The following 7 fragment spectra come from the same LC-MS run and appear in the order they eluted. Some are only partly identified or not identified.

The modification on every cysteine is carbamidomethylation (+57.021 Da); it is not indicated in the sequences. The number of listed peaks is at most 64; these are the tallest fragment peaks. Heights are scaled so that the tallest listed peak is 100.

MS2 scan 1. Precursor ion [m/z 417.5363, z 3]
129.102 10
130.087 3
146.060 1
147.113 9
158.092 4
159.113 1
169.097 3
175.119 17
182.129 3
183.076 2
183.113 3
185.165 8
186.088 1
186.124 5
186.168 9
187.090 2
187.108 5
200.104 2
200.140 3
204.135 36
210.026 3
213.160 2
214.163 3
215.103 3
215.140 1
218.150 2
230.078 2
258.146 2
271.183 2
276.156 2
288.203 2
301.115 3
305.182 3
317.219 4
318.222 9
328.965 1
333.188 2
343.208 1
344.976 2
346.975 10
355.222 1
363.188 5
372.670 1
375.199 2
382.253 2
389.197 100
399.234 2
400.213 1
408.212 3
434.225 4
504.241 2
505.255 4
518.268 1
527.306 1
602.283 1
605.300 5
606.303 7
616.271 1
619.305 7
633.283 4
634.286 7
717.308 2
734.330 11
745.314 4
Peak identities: no ion series assigned
Sequence: not identified
Measured neutral mass: 1249.587 Da

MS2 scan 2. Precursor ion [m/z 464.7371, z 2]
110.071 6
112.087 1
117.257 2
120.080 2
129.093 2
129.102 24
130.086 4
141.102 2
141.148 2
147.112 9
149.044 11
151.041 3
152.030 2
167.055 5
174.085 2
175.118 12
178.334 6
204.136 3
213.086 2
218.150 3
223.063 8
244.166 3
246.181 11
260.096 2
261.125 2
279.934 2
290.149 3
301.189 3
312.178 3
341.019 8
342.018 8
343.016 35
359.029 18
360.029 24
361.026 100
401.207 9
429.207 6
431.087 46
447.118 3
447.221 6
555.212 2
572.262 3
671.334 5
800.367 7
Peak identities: 175.118: y1, 800.367: y6, 110.071: immonium H, 671.334: y5, 312.178: y2, 572.262: y4, 112.087: immonium R-NH3
Sequence: KEVMEHR (confidence 90%)
Chemical formula: C38H65N13O12S
Measured neutral mass: 927.460 Da

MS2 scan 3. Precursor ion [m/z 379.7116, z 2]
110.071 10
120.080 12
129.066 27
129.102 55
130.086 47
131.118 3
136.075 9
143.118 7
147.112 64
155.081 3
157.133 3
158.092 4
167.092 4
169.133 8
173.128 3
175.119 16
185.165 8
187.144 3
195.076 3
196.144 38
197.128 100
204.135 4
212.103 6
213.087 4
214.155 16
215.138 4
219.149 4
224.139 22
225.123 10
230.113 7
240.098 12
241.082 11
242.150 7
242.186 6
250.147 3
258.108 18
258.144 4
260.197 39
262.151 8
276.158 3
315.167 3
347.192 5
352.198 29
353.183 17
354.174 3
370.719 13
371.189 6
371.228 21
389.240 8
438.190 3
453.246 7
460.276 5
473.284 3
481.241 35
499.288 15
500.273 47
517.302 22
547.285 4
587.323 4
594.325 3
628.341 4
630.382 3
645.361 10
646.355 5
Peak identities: no ion series assigned
Sequence: none found
Measured neutral mass: 757.409 Da

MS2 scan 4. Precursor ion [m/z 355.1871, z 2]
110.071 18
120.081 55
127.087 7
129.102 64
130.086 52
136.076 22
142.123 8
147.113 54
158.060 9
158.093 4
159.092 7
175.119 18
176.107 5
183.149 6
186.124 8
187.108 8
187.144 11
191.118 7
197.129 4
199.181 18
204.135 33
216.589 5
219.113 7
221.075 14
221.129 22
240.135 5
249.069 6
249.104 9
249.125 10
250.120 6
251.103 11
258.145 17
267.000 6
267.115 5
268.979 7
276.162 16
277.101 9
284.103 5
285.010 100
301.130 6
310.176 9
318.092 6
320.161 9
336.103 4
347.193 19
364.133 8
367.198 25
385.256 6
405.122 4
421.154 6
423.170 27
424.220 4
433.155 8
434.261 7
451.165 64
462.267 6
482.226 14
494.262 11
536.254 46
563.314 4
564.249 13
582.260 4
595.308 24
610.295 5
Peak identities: no ion series assigned
Sequence: unidentified
Measured neutral mass: 708.360 Da

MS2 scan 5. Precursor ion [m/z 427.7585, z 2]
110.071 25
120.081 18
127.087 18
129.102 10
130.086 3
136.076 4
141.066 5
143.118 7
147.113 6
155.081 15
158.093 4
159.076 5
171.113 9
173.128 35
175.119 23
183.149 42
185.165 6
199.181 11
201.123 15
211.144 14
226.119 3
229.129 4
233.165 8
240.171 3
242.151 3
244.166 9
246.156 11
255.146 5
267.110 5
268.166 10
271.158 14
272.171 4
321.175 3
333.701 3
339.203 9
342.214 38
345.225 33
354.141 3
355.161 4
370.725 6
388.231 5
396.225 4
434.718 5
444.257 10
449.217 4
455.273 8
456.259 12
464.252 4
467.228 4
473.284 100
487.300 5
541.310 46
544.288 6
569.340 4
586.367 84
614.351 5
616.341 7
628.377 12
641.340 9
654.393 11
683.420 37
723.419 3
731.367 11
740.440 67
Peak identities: 541.310: y5, 173.128: a2, 175.119: y1, 201.123: b2, 271.158: y5^2, 654.393: y6, 444.257: y4, 255.146: y2-NH3, 158.093: y1-NH3, 272.171: y2
Sequence: SILPTAPR (confidence 80%); or other (confidence 20%)
Measured neutral mass: 853.502 Da
Looks chimeric with: LGPLQVAR/2 at m/z 427.27, with 171.113: b2, 246.156: y2, 268.166: b3, 345.225: y3, 473.284: y4, 586.367: y5, 683.420: y6, 740.440: y7

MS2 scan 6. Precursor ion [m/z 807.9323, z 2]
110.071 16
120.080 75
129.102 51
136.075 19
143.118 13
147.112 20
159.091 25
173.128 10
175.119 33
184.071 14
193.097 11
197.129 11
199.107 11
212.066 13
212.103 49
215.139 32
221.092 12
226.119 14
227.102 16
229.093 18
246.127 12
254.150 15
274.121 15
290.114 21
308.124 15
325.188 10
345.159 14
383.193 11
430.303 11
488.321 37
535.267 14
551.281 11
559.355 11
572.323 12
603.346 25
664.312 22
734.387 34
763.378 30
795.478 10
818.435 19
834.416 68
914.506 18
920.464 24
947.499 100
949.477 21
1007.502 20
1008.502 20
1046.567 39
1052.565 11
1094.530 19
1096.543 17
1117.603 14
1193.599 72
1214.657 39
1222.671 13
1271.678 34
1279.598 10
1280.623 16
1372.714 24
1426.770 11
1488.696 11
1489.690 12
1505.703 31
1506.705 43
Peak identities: 947.499: y8, 834.416: y7, 1046.567: y9, 1214.657: y11, 1271.678: y12, 175.119: y1, 215.139: a2, 763.378: y6, 664.312: y5, 1117.603: y10, 226.119: int GPA, 535.267: y4, 551.281: b6-H2O, 383.193: b4-H2O, 325.188: int GPAV
Sequence: ELTGPAVLAVELCSR (confidence 99%)
Chemical formula: C69H119N19O23S
Measured neutral mass: 1613.850 Da
Looks chimeric with: ASALACLKVPEANSSWMDTVIR/3 at m/z 807.08, with 488.321: y4, 603.346: y5, 734.387: y6, 920.464: y7, 1007.502: y8, 1094.530: y9, 1505.703: y13

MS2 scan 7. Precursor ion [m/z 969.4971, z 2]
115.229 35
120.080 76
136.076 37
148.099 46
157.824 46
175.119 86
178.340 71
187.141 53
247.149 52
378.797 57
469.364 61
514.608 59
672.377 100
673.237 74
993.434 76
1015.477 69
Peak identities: 175.119: y1, 993.434: b8, 120.080: immonium F
Sequence: SEDKEAWFPASFVRLR (confidence 60%); or other (confidence 40%)
Measured neutral mass: 1936.980 Da

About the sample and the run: The biological source of the sample is Homo sapiens. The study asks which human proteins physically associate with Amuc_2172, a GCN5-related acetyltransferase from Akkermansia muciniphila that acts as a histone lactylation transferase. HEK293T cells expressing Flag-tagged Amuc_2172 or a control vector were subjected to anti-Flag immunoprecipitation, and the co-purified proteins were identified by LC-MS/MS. Conditions of this sample: strain: HEK293T; material: cells; genotype: control vector; treatment: control (empty vector); extract: anti-Flag immunoprecipitation. The protease used was trypsin. Tandem mass spectra were obtained on Orbitrap Fusion Lumos by means of HCD fragmentation.